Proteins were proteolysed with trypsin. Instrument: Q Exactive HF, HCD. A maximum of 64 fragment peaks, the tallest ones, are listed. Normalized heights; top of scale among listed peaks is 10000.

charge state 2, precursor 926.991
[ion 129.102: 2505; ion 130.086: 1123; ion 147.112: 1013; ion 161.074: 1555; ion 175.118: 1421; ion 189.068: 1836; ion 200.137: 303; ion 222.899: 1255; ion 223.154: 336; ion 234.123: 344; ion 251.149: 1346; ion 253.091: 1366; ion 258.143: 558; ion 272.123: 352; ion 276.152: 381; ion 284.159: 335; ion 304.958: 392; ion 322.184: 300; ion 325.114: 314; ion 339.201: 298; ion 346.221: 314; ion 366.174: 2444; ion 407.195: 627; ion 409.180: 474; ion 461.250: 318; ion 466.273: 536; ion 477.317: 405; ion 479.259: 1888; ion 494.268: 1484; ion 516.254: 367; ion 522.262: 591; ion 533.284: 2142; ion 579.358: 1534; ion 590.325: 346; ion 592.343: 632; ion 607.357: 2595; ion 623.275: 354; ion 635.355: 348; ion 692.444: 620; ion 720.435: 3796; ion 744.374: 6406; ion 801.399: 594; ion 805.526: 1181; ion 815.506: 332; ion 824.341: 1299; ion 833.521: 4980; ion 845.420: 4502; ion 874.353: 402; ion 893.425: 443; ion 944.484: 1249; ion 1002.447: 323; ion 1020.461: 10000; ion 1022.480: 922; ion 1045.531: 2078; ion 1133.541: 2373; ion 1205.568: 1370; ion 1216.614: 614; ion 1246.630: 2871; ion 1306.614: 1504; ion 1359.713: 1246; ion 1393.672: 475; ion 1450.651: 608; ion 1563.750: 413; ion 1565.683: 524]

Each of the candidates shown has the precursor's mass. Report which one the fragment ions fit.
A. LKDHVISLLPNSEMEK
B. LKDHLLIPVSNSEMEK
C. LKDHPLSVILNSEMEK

Option: B; peptide: LKDHLLIPVSNSEMEK.

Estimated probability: 99%
Annotation:
* 147.112 = y1
* 276.152 = y2
* 407.195 = y3
* 623.275 = y5
* 824.341 = y7
* 1020.461 = y9
* 1133.541 = y10
* 1246.630 = y11
* 1359.713 = y12
* 494.268 = b4
* 607.357 = b5
* 720.435 = b6
* 833.521 = b7
* 129.102 = y1-H2O
* 130.086 = y1-NH3
* 258.143 = y2-H2O
* 1002.447 = y9-H2O
* 339.201 = b3-H2O
* 590.325 = b5-NH3
* 815.506 = b7-H2O
* 845.420 = b15-NH3++
* 466.273 = a4
* 579.358 = a5
* 692.444 = a6
* 805.526 = a7
* 223.154 = HL-CO internal
* 251.149 = HL internal
* 253.091 = DH internal
* 284.159 = PVS internal
* 366.174 = DHL internal
* 477.317 = HLLI internal
* 479.259 = DHLL internal
Further peaks fit a co-eluting peptide: GMVDGSTC(cam)TVTPNPNFR (2+), giving y1 175.118, b2 189.068, y2 322.184, y6 744.374, y8 944.484, y9 1045.531, y10 1205.568, y11 1306.614, y14 1565.683